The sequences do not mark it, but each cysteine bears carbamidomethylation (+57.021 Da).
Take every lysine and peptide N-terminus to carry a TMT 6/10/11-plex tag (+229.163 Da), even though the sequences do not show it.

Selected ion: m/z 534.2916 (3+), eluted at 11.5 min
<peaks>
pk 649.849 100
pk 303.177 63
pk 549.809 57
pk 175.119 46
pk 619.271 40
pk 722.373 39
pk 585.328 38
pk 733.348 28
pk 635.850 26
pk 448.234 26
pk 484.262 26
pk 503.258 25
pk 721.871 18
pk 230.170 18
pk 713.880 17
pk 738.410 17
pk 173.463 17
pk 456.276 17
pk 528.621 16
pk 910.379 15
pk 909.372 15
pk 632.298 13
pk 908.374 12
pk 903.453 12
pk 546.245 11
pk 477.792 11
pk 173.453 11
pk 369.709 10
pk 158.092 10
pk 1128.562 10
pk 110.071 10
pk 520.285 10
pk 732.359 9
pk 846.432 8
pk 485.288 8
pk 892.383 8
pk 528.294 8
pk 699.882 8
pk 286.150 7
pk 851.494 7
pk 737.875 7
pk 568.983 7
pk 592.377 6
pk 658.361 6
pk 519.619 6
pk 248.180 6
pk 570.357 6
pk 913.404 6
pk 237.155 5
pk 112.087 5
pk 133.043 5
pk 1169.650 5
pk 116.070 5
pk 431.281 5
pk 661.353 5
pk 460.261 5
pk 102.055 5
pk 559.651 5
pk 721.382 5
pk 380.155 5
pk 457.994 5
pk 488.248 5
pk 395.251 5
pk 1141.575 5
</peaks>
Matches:
* SRPQGLTEAEQR | very high, 99%
Modifications: only the fixed ones | Chemical formula: C63[13C]4H114N21[15N]O23 | Theoretical neutral mass: 1599.8532 Da | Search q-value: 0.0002 | Order not shown by the fragments: S1-R2
Peak labels: y1 (175.119), y2 (303.177), y4 (503.258), y5 (632.298), y6 (733.348), y7 (846.432), y8 (903.453), y10 (1128.562), b2++ (237.155), b3 (570.357), b7++ (485.288), b8++ (549.809), b9 (1169.650), b9++ (585.328), b10++ (649.849), b11++ (713.880), y1-NH3 (158.092), y2-NH3 (286.150), b2-NH3 (456.276), b5-NH3 (738.410), b5-NH3++ (369.709), b6-NH3 (851.494), parent-NH3+++ (528.621), Imm-E (102.055), Imm-R-NH3 (112.087), intact tag (230.170)
Probable second peptide in the scan: GCGDLCR, charge 2, m/z 533.75; its peaks: y3 (448.234), b4 (619.271), b5 (732.359), b6 (892.383)

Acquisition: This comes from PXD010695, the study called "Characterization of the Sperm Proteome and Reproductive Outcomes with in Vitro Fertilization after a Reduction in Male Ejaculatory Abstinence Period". The biological source of the sample is Homo sapiens. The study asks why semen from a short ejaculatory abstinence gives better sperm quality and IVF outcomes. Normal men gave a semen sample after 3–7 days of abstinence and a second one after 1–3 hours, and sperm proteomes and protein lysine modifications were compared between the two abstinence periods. Conditions of this sample: material: sperm from semen; clinical group: normal. Proteolysis: trypsin. Acquired on Orbitrap Fusion with HCD.